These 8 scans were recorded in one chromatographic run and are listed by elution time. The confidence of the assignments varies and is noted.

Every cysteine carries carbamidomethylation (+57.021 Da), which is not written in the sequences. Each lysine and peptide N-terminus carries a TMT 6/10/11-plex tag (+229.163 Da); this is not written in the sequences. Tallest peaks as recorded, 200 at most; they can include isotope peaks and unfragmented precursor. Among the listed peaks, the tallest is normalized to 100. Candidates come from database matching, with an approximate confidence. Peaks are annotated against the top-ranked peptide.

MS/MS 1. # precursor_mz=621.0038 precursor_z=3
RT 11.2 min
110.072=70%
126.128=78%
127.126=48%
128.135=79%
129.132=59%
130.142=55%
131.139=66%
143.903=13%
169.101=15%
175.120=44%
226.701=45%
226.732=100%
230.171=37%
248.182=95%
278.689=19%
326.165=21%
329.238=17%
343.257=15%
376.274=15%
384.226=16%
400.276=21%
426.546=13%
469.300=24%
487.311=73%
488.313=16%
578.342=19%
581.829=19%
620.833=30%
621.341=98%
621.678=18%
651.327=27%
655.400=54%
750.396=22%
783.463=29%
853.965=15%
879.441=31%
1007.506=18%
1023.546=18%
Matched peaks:
110.072 → Imm-H
126.128 → tag reporter
127.126 → tag reporter
128.135 → tag reporter
129.132 → tag reporter
130.142 → tag reporter
131.139 → tag reporter
169.101 → internal PA
175.120 → y1
230.171 → intact tag
326.165 → y5++
329.238 → b1
400.276 → b2
469.300 → b3-H2O
487.311 → b3
488.313 → b3 isotope
651.327 → y5
655.400 → b5
750.396 → y6
783.463 → b6
879.441 → y7
1007.506 → y8
Call: VASPAQAQEVHDE(-h2o)LR (45%); VASPAQAQEVHD(-h2o)ELR (40%)
From protein: Triosephosphate isomerase, cytosolic (CTIMC, P48491) | Precursor neutral mass: 1859.990 Da

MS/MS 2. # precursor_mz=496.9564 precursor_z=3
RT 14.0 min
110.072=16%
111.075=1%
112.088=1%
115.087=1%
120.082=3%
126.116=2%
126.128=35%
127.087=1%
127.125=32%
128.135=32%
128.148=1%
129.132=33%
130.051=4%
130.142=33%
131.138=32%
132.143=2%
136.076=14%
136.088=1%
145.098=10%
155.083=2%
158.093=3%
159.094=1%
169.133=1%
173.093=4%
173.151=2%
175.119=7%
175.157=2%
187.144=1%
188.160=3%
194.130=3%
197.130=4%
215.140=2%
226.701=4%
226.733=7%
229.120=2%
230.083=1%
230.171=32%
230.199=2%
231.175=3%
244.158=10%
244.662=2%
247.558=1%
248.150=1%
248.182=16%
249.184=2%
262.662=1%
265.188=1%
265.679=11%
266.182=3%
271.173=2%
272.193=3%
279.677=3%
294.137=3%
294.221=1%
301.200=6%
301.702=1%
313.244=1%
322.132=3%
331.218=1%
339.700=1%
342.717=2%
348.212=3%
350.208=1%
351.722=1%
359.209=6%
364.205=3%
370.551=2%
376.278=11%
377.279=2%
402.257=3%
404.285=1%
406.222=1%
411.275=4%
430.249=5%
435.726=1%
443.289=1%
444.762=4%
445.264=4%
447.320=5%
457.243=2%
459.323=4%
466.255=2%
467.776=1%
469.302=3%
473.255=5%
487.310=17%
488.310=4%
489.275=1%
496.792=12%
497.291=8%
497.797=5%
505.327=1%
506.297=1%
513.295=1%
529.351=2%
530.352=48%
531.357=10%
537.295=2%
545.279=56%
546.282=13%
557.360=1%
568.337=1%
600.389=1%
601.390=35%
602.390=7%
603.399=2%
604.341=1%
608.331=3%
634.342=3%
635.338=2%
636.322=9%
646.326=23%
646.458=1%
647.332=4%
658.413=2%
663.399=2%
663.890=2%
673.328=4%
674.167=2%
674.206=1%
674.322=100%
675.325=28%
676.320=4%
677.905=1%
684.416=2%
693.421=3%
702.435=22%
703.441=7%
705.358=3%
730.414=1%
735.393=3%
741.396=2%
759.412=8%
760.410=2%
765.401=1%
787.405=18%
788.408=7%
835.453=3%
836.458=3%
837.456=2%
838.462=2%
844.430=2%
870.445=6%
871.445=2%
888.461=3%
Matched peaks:
126.116 → tag reporter
126.128 → tag reporter
127.087 → internal AT(-h2o)-CO
127.125 → tag reporter
128.135 → tag reporter
129.132 → tag reporter
130.142 → tag reporter
131.138 → tag reporter
132.143 → tag reporter isotope
145.098 → internal TA-CO
155.083 → internal AT(-h2o)
173.093 → internal TA
187.144 → internal IT-CO
197.130 → internal IT-H2O
215.140 → internal IT
230.171 → intact tag
231.175 → intact tag isotope
265.679 → y3++
266.182 → y3++ isotope
301.200 → y4++
301.702 → y4++ isotope
331.218 → a1
342.717 → y5-H2O++
351.722 → y5++
359.209 → b1
376.278 → y1
377.279 → y1 isotope
402.257 → a2
430.249 → b2
459.323 → y2
530.352 → y3
531.357 → y3 isotope
545.279 → b3
546.282 → b3 isotope
601.390 → y4
602.390 → y4 isotope
603.399 → y4 2nd isotope
646.326 → a4
647.332 → a4 isotope
674.322 → b4
675.325 → b4 isotope
676.320 → b4 2nd isotope
684.416 → y5-H2O
702.435 → y5
703.441 → y5 isotope
759.412 → a5
760.410 → a5 isotope
787.405 → b5
788.408 → b5 isotope
870.445 → b6-H2O
871.445 → b6-H2O isotope
888.461 → b6
Call: EADEITAAT(-h2o)K (90%)
Intensity explained: 71% | Cleavages seen: 9 of 9 | Precursor neutral mass: 1487.847 Da | Order not shown by the fragments: none

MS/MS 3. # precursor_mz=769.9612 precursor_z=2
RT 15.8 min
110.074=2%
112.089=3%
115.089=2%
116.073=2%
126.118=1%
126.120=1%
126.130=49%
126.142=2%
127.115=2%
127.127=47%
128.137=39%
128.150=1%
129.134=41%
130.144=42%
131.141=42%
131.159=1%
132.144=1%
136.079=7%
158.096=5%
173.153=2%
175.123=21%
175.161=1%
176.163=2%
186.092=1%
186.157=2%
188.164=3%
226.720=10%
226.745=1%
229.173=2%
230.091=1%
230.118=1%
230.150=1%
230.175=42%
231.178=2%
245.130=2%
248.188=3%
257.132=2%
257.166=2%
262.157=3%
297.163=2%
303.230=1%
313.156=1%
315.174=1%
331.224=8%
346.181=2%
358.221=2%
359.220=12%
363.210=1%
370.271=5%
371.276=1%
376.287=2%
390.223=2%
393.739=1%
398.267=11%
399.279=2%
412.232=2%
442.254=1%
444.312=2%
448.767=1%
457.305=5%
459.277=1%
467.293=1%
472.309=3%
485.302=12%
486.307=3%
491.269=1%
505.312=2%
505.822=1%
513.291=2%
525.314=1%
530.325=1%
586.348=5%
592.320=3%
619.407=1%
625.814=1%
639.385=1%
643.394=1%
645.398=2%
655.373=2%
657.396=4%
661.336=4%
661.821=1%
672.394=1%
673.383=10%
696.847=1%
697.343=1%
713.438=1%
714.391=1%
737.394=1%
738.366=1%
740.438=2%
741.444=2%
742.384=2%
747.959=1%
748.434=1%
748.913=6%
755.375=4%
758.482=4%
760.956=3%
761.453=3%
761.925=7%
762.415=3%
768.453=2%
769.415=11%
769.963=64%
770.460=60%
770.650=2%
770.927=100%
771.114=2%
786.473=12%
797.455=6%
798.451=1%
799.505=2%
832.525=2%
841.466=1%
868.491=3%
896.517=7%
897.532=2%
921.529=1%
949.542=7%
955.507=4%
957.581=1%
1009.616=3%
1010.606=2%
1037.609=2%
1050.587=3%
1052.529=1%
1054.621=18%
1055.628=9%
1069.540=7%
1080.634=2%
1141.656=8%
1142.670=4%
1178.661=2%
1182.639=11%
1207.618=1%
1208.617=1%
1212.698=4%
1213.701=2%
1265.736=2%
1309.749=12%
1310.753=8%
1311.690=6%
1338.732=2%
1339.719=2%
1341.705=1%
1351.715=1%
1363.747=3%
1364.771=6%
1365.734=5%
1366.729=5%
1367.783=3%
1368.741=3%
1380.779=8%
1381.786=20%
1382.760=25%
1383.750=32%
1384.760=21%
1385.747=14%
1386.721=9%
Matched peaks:
112.089 → Imm-R-NH3
126.118 → tag reporter
126.120 → tag reporter
126.130 → tag reporter
127.127 → tag reporter
128.137 → tag reporter
129.134 → tag reporter
130.144 → tag reporter
131.141 → tag reporter
132.144 → tag reporter isotope
158.096 → y1-NH3
175.123 → y1
186.092 → internal AGG
230.175 → intact tag
231.178 → intact tag isotope
257.132 → internal AGGA
257.166 → y2-NH3
313.156 → internal ASPG
315.174 → internal GTGV
370.271 → a2
371.276 → a2 isotope
398.267 → b2
412.232 → internal PGTGV
442.254 → y5-NH3
457.305 → a3
459.277 → y5
467.293 → b3-H2O
485.302 → b3
486.307 → b3 isotope
513.291 → y6-NH3
525.314 → internal PGTGVI
530.325 → y6
639.385 → b5
643.394 → y7
740.438 → b6
741.444 → b6 isotope
760.956 → precursor-H2O++
761.453 → precursor-NH3++
769.963 → precursor++
770.460 → precursor++ isotope
797.455 → b7
798.451 → b7 isotope
799.505 → y9
896.517 → b8
897.532 → b8 isotope
957.581 → y11
1009.616 → b9
1010.606 → b9 isotope
1037.609 → y12-NH3
1054.621 → y12
1055.628 → y12 isotope
1080.634 → b10
1141.656 → y13
1142.670 → y13 isotope
1212.698 → y14
1213.701 → y14 isotope
1265.736 → b13
1364.771 → b14
Call: PASPGTGVIAGGAVR (99%)
Intensity explained: 54% | Cleavages seen: 12 of 14 | Precursor neutral mass: 1537.908 Da | Order not shown by the fragments: G11-A13

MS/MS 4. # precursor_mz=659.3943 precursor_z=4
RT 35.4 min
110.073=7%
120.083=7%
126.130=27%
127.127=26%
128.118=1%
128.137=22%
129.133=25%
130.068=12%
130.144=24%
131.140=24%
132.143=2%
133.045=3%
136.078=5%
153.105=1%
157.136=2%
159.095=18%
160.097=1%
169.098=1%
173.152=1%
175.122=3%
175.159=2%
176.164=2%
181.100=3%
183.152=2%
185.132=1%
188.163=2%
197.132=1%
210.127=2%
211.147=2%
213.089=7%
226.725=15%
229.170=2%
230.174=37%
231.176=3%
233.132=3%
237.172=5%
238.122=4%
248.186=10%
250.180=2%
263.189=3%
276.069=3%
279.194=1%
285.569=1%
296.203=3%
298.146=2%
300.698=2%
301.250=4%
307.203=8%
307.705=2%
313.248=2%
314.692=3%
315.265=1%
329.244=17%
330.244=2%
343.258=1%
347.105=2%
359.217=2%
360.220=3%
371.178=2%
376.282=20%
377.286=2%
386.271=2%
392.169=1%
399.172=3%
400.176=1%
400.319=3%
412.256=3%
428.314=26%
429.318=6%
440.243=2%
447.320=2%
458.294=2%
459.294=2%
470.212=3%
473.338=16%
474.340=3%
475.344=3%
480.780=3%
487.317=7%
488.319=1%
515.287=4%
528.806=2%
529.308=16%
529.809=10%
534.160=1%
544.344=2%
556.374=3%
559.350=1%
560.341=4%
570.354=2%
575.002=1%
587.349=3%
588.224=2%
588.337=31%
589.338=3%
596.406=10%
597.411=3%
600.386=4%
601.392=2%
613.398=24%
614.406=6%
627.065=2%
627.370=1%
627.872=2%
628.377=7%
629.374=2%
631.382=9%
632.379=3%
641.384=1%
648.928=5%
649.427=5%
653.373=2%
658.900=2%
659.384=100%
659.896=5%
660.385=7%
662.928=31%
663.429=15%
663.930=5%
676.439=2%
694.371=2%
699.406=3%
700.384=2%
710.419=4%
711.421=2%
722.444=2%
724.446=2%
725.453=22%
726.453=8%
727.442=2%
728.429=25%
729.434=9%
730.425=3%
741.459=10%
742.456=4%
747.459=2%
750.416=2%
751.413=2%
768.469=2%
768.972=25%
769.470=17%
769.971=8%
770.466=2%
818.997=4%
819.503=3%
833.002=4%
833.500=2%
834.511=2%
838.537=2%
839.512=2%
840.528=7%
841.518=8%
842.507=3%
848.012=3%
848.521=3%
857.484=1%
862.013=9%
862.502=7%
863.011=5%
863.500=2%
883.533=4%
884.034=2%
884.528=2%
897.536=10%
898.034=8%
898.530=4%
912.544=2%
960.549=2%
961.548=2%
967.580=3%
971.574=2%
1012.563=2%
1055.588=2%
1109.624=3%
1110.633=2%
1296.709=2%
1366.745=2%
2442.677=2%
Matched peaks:
126.130 → tag reporter
127.127 → tag reporter
128.137 → tag reporter
129.133 → tag reporter
130.144 → tag reporter
131.140 → tag reporter
132.143 → tag reporter isotope
153.105 → internal T(-h2o)P-CO
157.136 → internal AI-CO
159.095 → Imm-W
160.097 → Imm-W isotope
169.098 → internal PA
181.100 → internal T(-h2o)P
185.132 → internal AI
197.132 → internal VP
213.089 → internal PD
230.174 → intact tag
231.176 → intact tag isotope
237.172 → y2++
238.122 → internal GT(-h2o)P
298.146 → internal PAE
301.250 → a1
307.203 → y4++
307.705 → y4++ isotope
329.244 → b1
330.244 → b1 isotope
376.282 → y1
377.286 → y1 isotope
399.172 → internal PDW
400.176 → internal PDW isotope
400.319 → a2
412.256 → y6-H2O++
428.314 → b2
429.318 → b2 isotope
470.212 → internal PDWA
473.338 → y2
474.340 → y2 isotope
487.317 → internal EK
488.319 → internal EK isotope
556.374 → y3
570.354 → internal KPD
596.406 → b4
597.411 → b4 isotope
613.398 → y4
614.406 → y4 isotope
662.928 → b8++
663.429 → b8++ isotope
663.930 → b8++ 2nd isotope
699.406 → internal EKPD
710.419 → y5-H2O
711.421 → y5-H2O isotope
725.453 → b5
726.453 → b5 isotope
728.429 → y5
729.434 → y5 isotope
730.425 → y5 2nd isotope
768.972 → b10++
769.470 → b10++ isotope
769.971 → b10++ 2nd isotope
770.466 → b10++ 3rd isotope
838.537 → b6
841.518 → y6
842.507 → y6 isotope
862.013 → b11++
862.502 → b11++ isotope
863.011 → b11++ 2nd isotope
863.500 → b11++ 3rd isotope
897.536 → b12++
898.034 → b12++ isotope
898.530 → b12++ 2nd isotope
912.544 → y7
967.580 → b7
1055.588 → y15++
Call: VVPAEIEKPDWAIDGT(-h2o)PK (90%)
Intensity explained: 59% | Cleavages seen: 16 of 17 | Precursor neutral mass: 2633.548 Da | Order not shown by the fragments: P9-D10

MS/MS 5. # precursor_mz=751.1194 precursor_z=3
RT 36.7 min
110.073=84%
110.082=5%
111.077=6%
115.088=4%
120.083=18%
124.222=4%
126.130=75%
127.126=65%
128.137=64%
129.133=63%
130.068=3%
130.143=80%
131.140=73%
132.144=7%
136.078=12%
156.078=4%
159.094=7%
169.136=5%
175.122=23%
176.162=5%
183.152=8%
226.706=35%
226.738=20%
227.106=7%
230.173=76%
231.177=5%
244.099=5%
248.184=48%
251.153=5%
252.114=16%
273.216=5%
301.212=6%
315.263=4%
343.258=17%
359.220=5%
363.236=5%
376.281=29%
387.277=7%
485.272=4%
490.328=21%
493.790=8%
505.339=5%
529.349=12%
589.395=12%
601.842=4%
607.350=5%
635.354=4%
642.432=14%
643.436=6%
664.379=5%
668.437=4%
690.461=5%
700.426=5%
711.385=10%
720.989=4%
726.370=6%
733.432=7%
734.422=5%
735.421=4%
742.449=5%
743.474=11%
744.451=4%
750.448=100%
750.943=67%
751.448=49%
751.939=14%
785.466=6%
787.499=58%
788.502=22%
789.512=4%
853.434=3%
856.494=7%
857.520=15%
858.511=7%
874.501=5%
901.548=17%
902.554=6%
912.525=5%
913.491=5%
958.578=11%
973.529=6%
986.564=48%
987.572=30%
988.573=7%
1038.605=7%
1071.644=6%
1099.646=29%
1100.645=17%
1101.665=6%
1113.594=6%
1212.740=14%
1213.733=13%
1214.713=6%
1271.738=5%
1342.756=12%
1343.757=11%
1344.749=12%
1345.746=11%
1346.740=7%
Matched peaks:
110.073 → Imm-H
111.077 → Imm-H isotope
126.130 → tag reporter
127.126 → tag reporter
128.137 → tag reporter
129.133 → tag reporter
130.143 → tag reporter
131.140 → tag reporter
132.144 → tag reporter isotope
159.094 → Imm-W
230.173 → intact tag
231.177 → intact tag isotope
244.099 → internal NE
251.153 → internal IH
252.114 → internal HN
315.263 → a1
343.258 → b1
376.281 → y1
490.328 → y2
529.349 → b2
589.395 → y3
642.432 → b3
643.436 → b3 isotope
743.474 → b4
787.499 → y5
788.502 → y5 isotope
789.512 → y5 2nd isotope
857.520 → b5
858.511 → b5 isotope
901.548 → y6
902.554 → y6 isotope
958.578 → a6
986.564 → b6
987.572 → b6 isotope
988.573 → b6 2nd isotope
1038.605 → y7
1071.644 → a7
1099.646 → b7
1100.645 → b7 isotope
1101.665 → b7 2nd isotope
1212.740 → b8
1213.733 → b8 isotope
Call: LWITNEIIHNPTVNK as its M+1 isotope (99%)
Intensity explained: 62% | Cleavages seen: 13 of 14 | Precursor neutral mass: 2250.336 Da (M+1 peak) | Order not shown by the fragments: P11-T12

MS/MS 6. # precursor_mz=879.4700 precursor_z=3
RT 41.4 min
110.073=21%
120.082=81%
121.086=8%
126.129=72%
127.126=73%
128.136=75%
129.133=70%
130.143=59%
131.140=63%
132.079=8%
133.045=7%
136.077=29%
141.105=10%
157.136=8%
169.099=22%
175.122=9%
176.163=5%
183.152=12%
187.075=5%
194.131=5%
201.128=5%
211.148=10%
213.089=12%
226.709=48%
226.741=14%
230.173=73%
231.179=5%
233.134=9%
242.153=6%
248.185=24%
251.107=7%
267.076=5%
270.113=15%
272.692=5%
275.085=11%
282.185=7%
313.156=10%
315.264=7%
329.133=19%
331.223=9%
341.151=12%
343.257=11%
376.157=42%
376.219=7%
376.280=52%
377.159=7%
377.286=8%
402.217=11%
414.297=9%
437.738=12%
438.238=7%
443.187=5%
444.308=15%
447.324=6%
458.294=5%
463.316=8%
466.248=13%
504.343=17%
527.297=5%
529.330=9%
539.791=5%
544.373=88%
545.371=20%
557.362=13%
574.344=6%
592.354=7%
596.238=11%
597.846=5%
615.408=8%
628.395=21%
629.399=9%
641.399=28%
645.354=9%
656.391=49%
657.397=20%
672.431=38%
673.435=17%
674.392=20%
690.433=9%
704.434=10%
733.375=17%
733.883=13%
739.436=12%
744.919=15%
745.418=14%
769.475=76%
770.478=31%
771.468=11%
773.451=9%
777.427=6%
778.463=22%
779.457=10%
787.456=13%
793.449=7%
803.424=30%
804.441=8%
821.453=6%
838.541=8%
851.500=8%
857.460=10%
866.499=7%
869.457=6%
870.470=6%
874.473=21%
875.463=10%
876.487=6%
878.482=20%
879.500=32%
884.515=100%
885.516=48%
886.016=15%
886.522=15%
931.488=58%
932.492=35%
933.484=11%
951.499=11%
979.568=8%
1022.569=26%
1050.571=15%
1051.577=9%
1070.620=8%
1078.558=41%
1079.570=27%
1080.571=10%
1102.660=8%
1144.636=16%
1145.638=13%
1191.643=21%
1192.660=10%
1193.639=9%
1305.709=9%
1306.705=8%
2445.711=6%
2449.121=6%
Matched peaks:
120.082 → Imm-F
121.086 → Imm-F isotope
126.129 → tag reporter
127.126 → tag reporter
128.136 → tag reporter
129.133 → tag reporter
130.143 → tag reporter
131.140 → tag reporter
133.045 → Imm-C(cam)
230.173 → intact tag
231.179 → intact tag isotope
270.113 → internal PDG
272.692 → y3++
315.264 → a1
341.151 → internal PDGA
343.257 → b1
376.280 → y1
377.286 → y1 isotope
414.297 → b2
447.324 → y2
527.297 → y9-NH3++
544.373 → y3
545.371 → y3 isotope
615.408 → y4
672.431 → y5
673.435 → y5 isotope
674.392 → b4
787.456 → y6
803.424 → b5
804.441 → b5 isotope
866.499 → y7-H2O
874.473 → b6
875.463 → b6 isotope
884.515 → y7
885.516 → y7 isotope
886.522 → y7 2nd isotope
931.488 → b7
932.492 → b7 isotope
933.484 → b7 2nd isotope
1050.571 → a8
1051.577 → a8 isotope
1070.620 → y9
1078.558 → b8
1079.570 → b8 isotope
1080.571 → b8 2nd isotope
1191.643 → b9
1192.660 → b9 isotope
1305.709 → b10
1306.705 → b10 isotope
Call: LAMEEAGFLNCVSVPDGAPAK as its M+2 isotope (85%); LAMEEAGFLN(deam)CVSVPDGAPAK as its M+1 isotope (15%)
Intensity explained: 55% | Cleavages seen: 17 of 20 | Precursor neutral mass: 2635.388 Da (M+2 peak) | Order not shown by the fragments: M3-E4, C11-V12, S13-V14

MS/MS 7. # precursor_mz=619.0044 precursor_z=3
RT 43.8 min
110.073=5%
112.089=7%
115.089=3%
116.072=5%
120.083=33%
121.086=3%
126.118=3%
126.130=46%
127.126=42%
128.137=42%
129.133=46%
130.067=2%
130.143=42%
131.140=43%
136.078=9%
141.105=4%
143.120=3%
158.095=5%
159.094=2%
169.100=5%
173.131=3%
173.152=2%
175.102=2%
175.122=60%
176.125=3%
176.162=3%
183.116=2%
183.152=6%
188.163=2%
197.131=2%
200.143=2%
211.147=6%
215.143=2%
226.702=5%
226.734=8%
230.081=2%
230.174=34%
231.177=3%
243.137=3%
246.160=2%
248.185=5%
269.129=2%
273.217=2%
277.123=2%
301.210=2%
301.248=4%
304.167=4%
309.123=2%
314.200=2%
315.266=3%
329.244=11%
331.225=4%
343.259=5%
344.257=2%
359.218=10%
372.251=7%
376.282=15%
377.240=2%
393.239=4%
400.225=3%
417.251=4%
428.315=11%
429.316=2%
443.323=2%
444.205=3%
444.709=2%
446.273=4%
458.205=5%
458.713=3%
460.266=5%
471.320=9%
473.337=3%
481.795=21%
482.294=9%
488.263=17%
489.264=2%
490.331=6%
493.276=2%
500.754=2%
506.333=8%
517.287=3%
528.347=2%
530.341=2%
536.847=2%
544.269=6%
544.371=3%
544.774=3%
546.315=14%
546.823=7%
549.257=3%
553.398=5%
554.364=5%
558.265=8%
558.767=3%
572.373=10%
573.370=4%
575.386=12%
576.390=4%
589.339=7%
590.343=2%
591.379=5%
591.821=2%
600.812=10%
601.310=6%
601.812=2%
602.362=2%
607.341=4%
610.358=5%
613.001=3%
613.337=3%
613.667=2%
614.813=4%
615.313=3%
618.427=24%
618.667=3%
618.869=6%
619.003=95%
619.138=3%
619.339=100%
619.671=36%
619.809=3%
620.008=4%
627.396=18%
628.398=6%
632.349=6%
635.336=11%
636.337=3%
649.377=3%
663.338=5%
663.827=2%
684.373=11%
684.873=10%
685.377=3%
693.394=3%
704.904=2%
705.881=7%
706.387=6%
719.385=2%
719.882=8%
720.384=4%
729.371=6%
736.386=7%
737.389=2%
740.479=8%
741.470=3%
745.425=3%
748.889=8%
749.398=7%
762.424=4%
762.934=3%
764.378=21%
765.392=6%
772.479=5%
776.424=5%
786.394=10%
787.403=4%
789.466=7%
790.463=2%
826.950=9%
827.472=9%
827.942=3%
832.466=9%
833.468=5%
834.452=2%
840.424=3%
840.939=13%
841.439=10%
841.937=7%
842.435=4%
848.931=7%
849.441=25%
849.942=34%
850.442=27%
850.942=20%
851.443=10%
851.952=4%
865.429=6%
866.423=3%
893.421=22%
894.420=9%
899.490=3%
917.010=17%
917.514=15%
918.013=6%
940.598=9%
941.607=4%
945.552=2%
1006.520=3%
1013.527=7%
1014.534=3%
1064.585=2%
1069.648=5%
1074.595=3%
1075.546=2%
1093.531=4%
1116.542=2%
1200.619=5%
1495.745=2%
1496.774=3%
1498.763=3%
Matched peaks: none
Call: unknown
Precursor neutral mass: 1853.991 Da

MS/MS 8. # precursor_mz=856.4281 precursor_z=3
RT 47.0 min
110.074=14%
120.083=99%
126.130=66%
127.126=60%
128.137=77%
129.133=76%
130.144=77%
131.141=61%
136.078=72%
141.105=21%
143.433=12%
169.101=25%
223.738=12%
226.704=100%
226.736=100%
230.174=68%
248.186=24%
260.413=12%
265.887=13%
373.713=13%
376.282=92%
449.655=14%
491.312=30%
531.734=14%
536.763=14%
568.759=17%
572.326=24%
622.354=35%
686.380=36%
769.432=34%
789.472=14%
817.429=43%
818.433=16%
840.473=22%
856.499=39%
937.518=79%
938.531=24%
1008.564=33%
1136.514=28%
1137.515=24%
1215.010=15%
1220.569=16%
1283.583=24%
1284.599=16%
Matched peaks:
120.083 → Imm-F
126.130 → tag reporter
127.126 → tag reporter
128.137 → tag reporter
129.133 → tag reporter
130.144 → tag reporter
131.141 → tag reporter
136.078 → Imm-Y
141.105 → internal AP-CO
169.101 → internal AP
230.174 → intact tag
376.282 → y1
491.312 → y2
572.326 → b3
622.354 → y3
686.380 → b4
769.432 → y4
817.429 → b5
818.433 → b5 isotope
840.473 → y5
937.518 → y6
938.531 → y6 isotope
1008.564 → y7
1136.514 → b8
1137.515 → b8 isotope
1283.583 → b9
1284.599 → b9 isotope
Call: NLDNMM(ox)DGFYIAPAFMDK (95%)
Intensity explained: 74% | Cleavages seen: 12 of 17 | Precursor neutral mass: 2566.262 Da | Specificity: one end was not made by the enzyme | Order not shown by the fragments: N1-D3, M6-G8, Y10-I11

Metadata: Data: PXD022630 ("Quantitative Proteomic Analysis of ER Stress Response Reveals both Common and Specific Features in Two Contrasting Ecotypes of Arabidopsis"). The material is from Arabidopsis thaliana. Recorded for this sample: material: whole seedlings. The digesting enzyme was trypsin. Acquired on Q Exactive with HCD.